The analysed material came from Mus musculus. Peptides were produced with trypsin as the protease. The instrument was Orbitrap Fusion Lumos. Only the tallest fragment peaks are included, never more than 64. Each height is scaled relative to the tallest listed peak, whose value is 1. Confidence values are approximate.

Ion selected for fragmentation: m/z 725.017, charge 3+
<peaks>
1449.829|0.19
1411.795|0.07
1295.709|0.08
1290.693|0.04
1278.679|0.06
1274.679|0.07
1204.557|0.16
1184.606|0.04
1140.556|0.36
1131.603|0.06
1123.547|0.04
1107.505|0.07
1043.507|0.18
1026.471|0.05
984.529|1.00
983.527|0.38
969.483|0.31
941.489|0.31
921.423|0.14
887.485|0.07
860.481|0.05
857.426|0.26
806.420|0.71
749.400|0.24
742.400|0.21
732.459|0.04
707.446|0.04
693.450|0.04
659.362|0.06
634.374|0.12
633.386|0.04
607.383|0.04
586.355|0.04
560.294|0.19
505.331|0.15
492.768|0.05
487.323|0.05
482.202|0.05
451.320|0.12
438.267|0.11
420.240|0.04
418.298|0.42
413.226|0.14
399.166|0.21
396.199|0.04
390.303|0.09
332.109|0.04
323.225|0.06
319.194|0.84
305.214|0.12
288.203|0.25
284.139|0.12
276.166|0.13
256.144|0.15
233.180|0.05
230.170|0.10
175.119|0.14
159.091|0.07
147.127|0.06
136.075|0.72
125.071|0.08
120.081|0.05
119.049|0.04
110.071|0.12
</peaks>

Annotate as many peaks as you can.
y1 +R at 175.119; y2 +T at 276.166; y3 +H at 413.226; y4 +F at 560.294; y5 +V at 659.362; y7 +DM(ox) at 921.423; y8 +W at 1107.505; y9 +P at 1204.557; b1 +(tmtpro)-I at 418.298; b2 +S at 505.331; b3 +E at 634.374; b4 +D at 749.400; b5 +G at 806.420; b6 +Y at 969.483; y3-NH3 at 396.199; y6-CH4SO at 742.400; y7-CH4SO at 857.426; y8-CH4SO at 1043.507; y9-CH4SO at 1140.556; b2-H2O at 487.323; a1 at 390.303; a6 at 941.489; internal SED at 332.109; internal PWD at 399.166; immonium H at 110.071; immonium F at 120.081; immonium Y at 136.075; immonium W at 159.091; whole tag at 305.214

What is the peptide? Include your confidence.
1. (tmtpro)-ISEDGYPWDM(ox)VFHTR [0.99]

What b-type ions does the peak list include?
b1, b2, b3, b4, b5 and b6.

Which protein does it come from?
Dimethylaniline monooxygenase [N-oxide-forming] 2 (Fmo2, Q8K2I3), residues 224 to 238.

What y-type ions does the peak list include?
y1, y2, y3, y4, y5, y7, y8 and y9.

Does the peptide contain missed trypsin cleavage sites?
No, none.